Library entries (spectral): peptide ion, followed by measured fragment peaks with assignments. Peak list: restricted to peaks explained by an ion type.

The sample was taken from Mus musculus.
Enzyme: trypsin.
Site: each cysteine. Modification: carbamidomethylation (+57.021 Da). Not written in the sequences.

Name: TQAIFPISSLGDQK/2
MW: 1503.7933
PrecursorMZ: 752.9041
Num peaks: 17
101.071 16 imm(Q)
120.081 19 imm(F)
129.102 48 y1-H2O
147.113 17 y1
230.113 90 b2
244.093 13 DQ internal
301.151 100 b3
386.240 12 a4
414.236 17 b4
447.218 14 y4
560.307 14 y5
647.341 20 y6
734.367 26 y7
944.505 95 y9
1091.573 58 y10
1204.657 14 y11
1275.692 22 y12
Chance of being right: 99%

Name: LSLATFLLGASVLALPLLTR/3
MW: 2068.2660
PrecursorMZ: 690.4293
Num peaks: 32
120.081 18 imm(F)
157.133 4 LA-CO internal
173.129 5 a2
175.119 15 y1
183.149 4 LP-CO internal
185.128 9 LA internal
198.086 7 GAS-H2O internal
201.123 11 b2
211.143 5 LP internal
215.140 4 LT internal
216.098 4 GAS internal
272.159 4 SLA internal
296.196 10 b3-H2O
300.197 13 y5^2+
320.163 4 ATF internal
385.246 3 b4
389.251 7 y3
486.288 4 b5
582.365 5 y5-NH3
599.387 100 y5
615.351 12 b6-H2O
712.472 35 y6
728.430 10 b7-H2O
746.442 7 b7
783.507 58 y7
841.511 4 b8-H2O
859.522 4 b8
896.591 40 y8
995.667 5 y9
1056.607 8 b11-H2O
1082.685 8 y10
1210.752 9 y12
Chance of being right: 99%